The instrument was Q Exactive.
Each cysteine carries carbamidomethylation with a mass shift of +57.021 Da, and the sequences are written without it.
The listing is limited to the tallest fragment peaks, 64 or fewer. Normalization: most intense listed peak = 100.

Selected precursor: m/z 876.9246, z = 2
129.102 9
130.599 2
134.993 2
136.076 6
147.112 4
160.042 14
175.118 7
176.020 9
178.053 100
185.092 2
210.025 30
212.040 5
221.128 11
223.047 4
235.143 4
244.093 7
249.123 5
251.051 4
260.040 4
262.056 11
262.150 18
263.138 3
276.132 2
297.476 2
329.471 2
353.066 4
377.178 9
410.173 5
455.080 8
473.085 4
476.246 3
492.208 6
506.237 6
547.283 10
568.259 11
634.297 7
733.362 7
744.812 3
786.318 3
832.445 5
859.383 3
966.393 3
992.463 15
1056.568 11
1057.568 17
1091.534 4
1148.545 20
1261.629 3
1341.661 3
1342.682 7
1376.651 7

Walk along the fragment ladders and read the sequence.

In neutral form, the 2+ precursor at m/z 876.9246 has a mass of 1751.835 Da.

The y-ion series, read from the C-terminus, with a start of 19.018 (water plus a proton):
y1 147.112: +128.094 = K
y? 506.237: +359.125 = an unassigned stretch
y? 634.297: +128.060 = Q
y? 733.362: +99.065 = V
y? 832.445: +99.083 = V
y? 992.463: +160.018 = C(+57.02)
y? 1091.534: +99.071 = V
y? 1148.545: +57.011 = G
y? 1261.629: +113.084 = L/I
y? 1376.651: +115.022 = D
From the end of the y ladder to the whole peptide (MH+): 376.19 = an unassigned stretch

b series read N-terminus first; origin at a proton (1.007):
b2 249.123: +248.116 = a gap consistent with F + T
b3 377.178: +128.055 = Q
b4 492.208: +115.030 = D

These steps get as far as (248.116 Da)QDLGVCVVQ(359.125 Da)K, leaving the gaps open. Each L may be isoleucine.

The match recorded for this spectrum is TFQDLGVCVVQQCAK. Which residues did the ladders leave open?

Gap 248.116 -> TF (248.116)
Gap 359.125 -> QC[+57.0215]A (359.126)
Its calculated mass is 1751.833 Da, and the precursor gives 1751.835.

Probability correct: 99%
Assignments:
129.10,y1-H2O
147.11,y1
221.13,a2
249.12,b2
377.18,b3
492.21,b4
506.24,y4
634.30,y5
733.36,y6
832.45,y7
992.46,y8
1091.53,y9
1148.55,y10
1261.63,y11
1376.65,y12